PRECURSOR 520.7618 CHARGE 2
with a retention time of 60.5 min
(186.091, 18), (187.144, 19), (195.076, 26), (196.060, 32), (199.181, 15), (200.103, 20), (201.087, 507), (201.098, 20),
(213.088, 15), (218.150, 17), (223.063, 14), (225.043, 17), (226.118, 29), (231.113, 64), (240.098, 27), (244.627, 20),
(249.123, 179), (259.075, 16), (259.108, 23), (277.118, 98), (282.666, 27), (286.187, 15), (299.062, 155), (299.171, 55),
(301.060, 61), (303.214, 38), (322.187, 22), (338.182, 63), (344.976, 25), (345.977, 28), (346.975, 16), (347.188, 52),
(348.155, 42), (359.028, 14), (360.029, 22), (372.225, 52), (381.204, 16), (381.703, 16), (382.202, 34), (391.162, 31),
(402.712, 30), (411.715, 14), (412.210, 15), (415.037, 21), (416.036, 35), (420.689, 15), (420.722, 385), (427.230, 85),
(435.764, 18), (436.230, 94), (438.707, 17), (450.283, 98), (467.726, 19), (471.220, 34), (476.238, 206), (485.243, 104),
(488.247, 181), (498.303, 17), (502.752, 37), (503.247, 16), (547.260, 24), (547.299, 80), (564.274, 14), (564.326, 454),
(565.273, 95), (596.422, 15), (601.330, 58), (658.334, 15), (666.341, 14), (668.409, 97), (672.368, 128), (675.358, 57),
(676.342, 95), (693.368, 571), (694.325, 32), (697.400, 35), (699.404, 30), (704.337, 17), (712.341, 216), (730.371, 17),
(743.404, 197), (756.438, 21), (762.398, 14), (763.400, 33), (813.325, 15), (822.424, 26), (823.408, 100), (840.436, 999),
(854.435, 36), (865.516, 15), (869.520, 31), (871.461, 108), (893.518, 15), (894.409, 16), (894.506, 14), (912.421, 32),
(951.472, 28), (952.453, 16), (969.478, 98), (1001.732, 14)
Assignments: [(201.087, "b2+"), (249.123, "EF-CO internal"), (259.108, "EF-H2O internal"), (277.118, "EF internal"), (282.666, "y4++"), (286.187, "y2-NH3+"), (303.214, "y2+"), (338.182, "y5-H2O++"), (347.188, "y5++"), (348.155, "b3+"), (391.162, "FEN internal"), (411.715, "y6-H2O++"), (412.210, "y6-NH3++"), (420.722, "y6++"), (438.707, "b7-H2O++"), (450.283, "y3+"), (476.238, "y7-H2O++"), (485.243, "y7++"), (547.260, "ENFR internal"), (547.299, "y4-NH3+"), (564.326, "y4+"), (675.358, "y5-H2O+"), (676.342, "y5-NH3+"), (693.368, "y5+"), (822.424, "y6-H2O+"), (823.408, "y6-NH3+"), (840.436, "y6+"), (894.409, "b7+"), (951.472, "y7-H2O+"), (952.453, "y7-NH3+"), (969.478, "y7+")]
First choice: AEFENFRK
P(correct): 0.99
Calculated mass: 1039.5087 Da
Precursor mass error: +0.3 ppm
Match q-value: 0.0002
Organism: Chlorobaculum tepidum
Precursor neutral mass: 1039.509 Da
Specificity: one end was not made by the enzyme
Stretches of unproven order: none

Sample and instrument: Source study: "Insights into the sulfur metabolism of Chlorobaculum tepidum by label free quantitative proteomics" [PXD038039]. Sample from Chlorobaculum tepidum TLS. Experimental condition: material: whole cell lysate; time: 20 hours post incubation. Digestion enzyme: trypsin. Fragmentation = HCD.